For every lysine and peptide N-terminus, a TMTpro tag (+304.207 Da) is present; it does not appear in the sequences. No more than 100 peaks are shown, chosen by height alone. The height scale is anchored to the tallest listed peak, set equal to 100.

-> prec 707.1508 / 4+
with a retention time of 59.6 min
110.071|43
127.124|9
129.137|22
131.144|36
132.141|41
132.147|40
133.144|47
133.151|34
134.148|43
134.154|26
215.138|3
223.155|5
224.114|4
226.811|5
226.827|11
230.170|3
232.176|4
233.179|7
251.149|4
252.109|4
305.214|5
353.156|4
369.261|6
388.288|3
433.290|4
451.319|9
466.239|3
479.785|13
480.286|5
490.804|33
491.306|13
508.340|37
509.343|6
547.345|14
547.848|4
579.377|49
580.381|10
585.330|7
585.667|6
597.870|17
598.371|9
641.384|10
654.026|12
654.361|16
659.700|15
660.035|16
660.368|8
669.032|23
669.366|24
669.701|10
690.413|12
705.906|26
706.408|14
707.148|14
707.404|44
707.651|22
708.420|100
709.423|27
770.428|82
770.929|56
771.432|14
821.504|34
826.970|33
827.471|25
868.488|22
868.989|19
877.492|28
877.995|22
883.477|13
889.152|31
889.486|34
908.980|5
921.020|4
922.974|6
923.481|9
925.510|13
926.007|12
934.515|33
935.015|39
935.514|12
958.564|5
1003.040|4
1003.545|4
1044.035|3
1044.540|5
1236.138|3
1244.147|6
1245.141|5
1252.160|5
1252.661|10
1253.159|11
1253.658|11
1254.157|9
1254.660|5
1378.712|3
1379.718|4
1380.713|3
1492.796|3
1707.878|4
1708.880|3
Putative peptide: KQDLTSEEITNHIEAGK 99%
PTMs: only the fixed ones | Calculated mass: 2824.5752 Da | Error: -0.4 ppm | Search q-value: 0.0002 | Precursor neutral mass: 2824.574 Da | Stretches of unproven order: I13-E14
Peak labels: 110.071 imm. H, 127.124 reporter ion, 129.137 reporter ion, 131.144 reporter ion, 132.141 reporter ion, 132.147 reporter ion, 133.144 reporter ion, 133.151 reporter ion, 134.148 reporter ion, 134.154 reporter ion, 215.138 int(LT), 223.155 int(HI-CO), 224.114 int(NH-CO), 251.149 int(HI), 252.109 int(NH), 305.214 cleaved tag, 353.156 int(TNH), 369.261 b1(2+), 433.290 b2(2+), 451.319 y1, 466.239 int(ITNH), 479.785 y6(2+), 480.286 y6(2+) isotope, 490.804 b3(2+), 491.306 b3(2+) isotope, 508.340 y2, 509.343 y2 isotope, 547.345 b4(2+), 547.848 b4(2+) isotope, 579.377 y3, 580.381 y3 isotope, 597.870 b5(2+), 598.371 b5(2+) isotope, 641.384 b6(2+), 669.032 b12(3+), 669.366 b12(3+) isotope, 669.701 b12(3+) 2nd isotope, 690.413 y4-H2O, 707.148 parent(4+), 707.404 parent(4+) isotope, 707.651 parent(4+) 2nd isotope, 770.428 b8(2+), 770.929 b8(2+) isotope, 771.432 b8(2+) 2nd isotope, 821.504 y5, 826.970 b9(2+), 827.471 b9(2+) isotope, 868.488 b10-H2O(2+), 868.989 b10-H2O(2+) isotope, 877.492 b10(2+), 877.995 b10(2+) isotope, 925.510 b11-H2O(2+), 926.007 b11-H2O(2+) isotope, 934.515 b11(2+), 935.015 b11(2+) isotope, 935.514 b11(2+) 2nd isotope, 958.564 y6, 1003.040 b12(2+), 1003.545 b12(2+) isotope

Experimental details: The protease used was trypsin. Acquisition was done on Orbitrap Fusion Lumos.